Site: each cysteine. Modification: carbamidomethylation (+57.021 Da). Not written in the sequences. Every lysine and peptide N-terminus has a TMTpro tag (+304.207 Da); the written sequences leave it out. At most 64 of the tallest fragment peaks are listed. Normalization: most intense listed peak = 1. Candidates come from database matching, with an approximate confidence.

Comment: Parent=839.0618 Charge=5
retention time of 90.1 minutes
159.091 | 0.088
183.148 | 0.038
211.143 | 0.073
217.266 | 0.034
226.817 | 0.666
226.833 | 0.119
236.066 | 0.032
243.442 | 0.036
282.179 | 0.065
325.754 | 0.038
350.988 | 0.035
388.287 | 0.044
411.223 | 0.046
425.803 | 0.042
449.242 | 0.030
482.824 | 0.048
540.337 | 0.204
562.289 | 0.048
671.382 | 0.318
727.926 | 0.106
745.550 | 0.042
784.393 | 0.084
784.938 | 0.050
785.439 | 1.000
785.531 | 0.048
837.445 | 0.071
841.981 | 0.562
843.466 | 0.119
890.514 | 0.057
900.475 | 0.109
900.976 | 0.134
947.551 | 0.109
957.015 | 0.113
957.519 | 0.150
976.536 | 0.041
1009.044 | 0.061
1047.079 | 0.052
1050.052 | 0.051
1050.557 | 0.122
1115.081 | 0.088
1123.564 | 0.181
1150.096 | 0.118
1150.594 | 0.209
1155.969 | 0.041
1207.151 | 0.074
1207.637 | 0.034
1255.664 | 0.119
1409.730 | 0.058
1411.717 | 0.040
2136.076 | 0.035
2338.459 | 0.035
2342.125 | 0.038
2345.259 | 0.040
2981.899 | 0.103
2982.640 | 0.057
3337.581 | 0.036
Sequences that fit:
1. LKNDFDLDLPIAEWLDKEPELHEETLR [99%]
Mods: only the fixed ones
Molecular formula: C172[13C]21H303N39[15N]6O57
Precursor mass error: +0.1 ppm
Matched intensity: 63%
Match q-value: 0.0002
Ions assigned: 159.091 W immonium | 183.148 int. LP-CO | 211.143 int. LP | 282.179 int. PIA | 411.223 int. PIAE | 425.803 b2++ | 449.242 y7++ | 482.824 b3++ | 540.337 b4++ | 562.289 y9++ | 671.382 b6++ | 727.926 b7++ | 784.393 y6 | 785.439 b8++ | 841.981 b9++ | 890.514 b10++ | 900.475 y12++ | 900.976 y12++ iso1 | 957.015 y13++ | 957.519 y13++ iso1 | 1047.079 b13++ | 1050.052 y14++ | 1050.557 y14++ iso1 | 1123.564 y9 | 1150.096 y16++ | 1150.594 y16++ iso1

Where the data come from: Proteins were subjected to digestion with trypsin. The instrument was Orbitrap Fusion Lumos.